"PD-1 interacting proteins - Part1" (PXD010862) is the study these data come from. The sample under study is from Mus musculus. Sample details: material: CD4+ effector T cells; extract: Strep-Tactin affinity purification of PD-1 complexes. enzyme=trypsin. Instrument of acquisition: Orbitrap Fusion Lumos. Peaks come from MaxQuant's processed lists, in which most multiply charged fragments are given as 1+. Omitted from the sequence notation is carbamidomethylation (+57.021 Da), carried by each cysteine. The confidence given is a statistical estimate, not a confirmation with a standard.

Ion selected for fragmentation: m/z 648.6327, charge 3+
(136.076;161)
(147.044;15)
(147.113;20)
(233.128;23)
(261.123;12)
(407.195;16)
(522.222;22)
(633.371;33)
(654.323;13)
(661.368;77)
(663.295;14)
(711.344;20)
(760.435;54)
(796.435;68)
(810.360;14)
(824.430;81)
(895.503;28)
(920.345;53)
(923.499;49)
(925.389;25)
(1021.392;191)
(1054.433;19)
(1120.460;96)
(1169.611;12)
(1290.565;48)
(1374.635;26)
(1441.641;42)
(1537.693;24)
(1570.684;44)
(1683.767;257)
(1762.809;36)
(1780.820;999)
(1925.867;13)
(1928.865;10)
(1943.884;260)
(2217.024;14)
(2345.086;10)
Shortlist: {"YPIEHGIITN[-17.0265]WDDMEK": "70%"}
Neutral mass: 1942.876 Da
Peaks accounted for:
1780.82,y15
1943.88,precursor
1683.77,y14
1021.39,y8
136.08,imm. Y
920.35,y7
923.50,b8
1570.68,y13
1441.64,y12
1762.81,y15-H2O
895.50,a8
1537.69,b13
233.13,a2
522.22,y4
147.11,y1
407.20,y3
654.32,b11++
261.12,b2